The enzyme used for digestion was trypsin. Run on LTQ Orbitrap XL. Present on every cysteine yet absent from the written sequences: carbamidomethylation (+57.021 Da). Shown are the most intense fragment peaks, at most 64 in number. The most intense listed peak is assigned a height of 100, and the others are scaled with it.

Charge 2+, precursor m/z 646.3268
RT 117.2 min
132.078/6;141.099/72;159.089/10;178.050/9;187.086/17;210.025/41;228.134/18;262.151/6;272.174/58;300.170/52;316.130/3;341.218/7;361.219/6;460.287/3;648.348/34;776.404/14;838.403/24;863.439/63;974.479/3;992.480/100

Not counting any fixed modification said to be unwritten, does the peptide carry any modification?
No.

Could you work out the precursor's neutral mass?
First m/z − 1.00728, then × 2: 1290.639 Da.

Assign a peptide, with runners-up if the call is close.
{"LWESQGMVVSR": "secure"}

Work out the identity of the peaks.
992.480 [y9] | 863.439 [y8] | 272.174 [a2] | 300.170 [b2] | 648.348 [y6] | 776.404 [y7] | 159.089 [W immonium] | 262.151 [y2] | 361.219 [y3] | 974.479 [y9-H2O] | 316.130 [int. WE] | 460.287 [y4]

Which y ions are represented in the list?
y2, y3, y4, y6, y7, y8 and y9.

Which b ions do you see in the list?
b2.

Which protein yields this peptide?
Pseudouridine synthase (rluB, A0A140FWP7), residues 212 to 222.